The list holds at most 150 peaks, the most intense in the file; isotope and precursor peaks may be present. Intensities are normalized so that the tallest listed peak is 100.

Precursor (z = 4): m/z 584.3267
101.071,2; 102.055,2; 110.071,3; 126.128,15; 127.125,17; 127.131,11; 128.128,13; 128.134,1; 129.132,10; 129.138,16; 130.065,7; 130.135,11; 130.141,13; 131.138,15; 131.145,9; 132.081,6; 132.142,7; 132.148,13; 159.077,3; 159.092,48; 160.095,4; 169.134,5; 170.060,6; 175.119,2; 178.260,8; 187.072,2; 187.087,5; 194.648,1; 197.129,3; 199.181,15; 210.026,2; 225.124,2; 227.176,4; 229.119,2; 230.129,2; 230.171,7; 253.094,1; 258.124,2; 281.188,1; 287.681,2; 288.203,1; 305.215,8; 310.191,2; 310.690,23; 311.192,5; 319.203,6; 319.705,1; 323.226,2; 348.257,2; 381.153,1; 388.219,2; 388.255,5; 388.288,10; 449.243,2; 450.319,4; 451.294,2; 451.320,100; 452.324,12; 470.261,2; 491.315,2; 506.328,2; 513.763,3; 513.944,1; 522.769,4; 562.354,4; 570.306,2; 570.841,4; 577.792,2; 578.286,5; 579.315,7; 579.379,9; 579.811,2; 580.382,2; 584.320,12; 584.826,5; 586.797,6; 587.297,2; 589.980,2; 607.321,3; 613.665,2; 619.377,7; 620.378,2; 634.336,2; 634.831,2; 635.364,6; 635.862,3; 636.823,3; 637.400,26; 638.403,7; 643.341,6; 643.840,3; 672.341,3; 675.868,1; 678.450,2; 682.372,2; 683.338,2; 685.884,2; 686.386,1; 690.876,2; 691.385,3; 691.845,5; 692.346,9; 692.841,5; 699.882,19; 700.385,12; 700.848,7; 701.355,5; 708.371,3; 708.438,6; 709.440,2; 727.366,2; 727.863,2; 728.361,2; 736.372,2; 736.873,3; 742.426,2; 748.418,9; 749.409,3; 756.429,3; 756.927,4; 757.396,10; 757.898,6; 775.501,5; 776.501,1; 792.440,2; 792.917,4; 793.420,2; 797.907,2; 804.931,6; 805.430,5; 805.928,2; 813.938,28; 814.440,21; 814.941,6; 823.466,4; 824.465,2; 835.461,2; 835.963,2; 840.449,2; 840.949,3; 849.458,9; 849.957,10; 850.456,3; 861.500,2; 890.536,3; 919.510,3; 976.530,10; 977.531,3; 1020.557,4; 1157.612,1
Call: LLQDHTK[+304.2071]EELDAWK[+304.2071]
Certainty: good
Not ruled out: none in contention
Modifications: a TMTpro tag on K7 and a TMTpro tag on K14; Chemical formula: C93[13C]14H170N22[15N]4O31; Precursor error: -4.3 ppm; Matched intensity: 66%; Bond coverage: 11 of 13; Source protein: von Willebrand factor A domain-containing protein 8 (Vwa8, Q8CC88); Protein positions: 214-227; Organism: Mus musculus
Peak annotations:
451.320: y1
159.092: Imm-W
813.938: b11^2+
637.400: y2
310.690: y2-17^2+
814.440: b11^2+ M+1
699.882: b9^2+
127.125: reporter ion
129.138: reporter ion
199.181: a2
131.138: reporter ion
126.128: reporter ion
128.128: reporter ion
132.148: reporter ion
130.141: reporter ion
452.324: y1 M+1
700.385: b9^2+ M+1
127.131: reporter ion
130.135: reporter ion
849.957: b12^2+ M+1
129.132: reporter ion
849.458: b12^2+
131.145: reporter ion
305.215: tag ion
132.142: reporter ion
638.403: y2 M+1
635.364: b8^2+
804.931: b11-18^2+
319.203: y2^2+
814.941: b11^2+ M+2
708.438: y3
311.192: y2-17^2+ M+1
805.430: b11-18^2+ M+1
570.841: b7^2+
562.354: internal K[+304.2071]E
227.176: b2
823.466: y4
160.095: Imm-W M+1
756.927: b10^2+ M+1
635.862: b8^2+ M+1
607.321: b5
840.949: b12-17^2+
756.429: b10^2+
159.077: internal DA-28
110.071: Imm-H
708.371: b6
850.456: b12^2+ M+2
102.055: Imm-E
187.072: internal DA
840.449: b12-18^2+
101.071: Imm-Q
690.876: b9-18^2+
258.124: internal AW
792.440: internal TK[+304.2071]EE
229.119: internal LD
470.261: b4
230.129: internal AW-28
709.440: y3 M+1
805.928: b11-18^2+ M+2
824.465: y4 M+1
253.094: internal DH
128.134: reporter ion
381.153: internal QDH
319.705: y2^2+ M+1

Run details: The sample comes from Mus musculus. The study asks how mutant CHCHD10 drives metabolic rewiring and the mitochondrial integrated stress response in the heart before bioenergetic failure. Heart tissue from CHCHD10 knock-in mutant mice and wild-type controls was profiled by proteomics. Sample details: material: heart. Proteins were proteolysed with trypsin. The peptide ions were fragmented by HCD; the mass spectrometer was Orbitrap Fusion Lumos.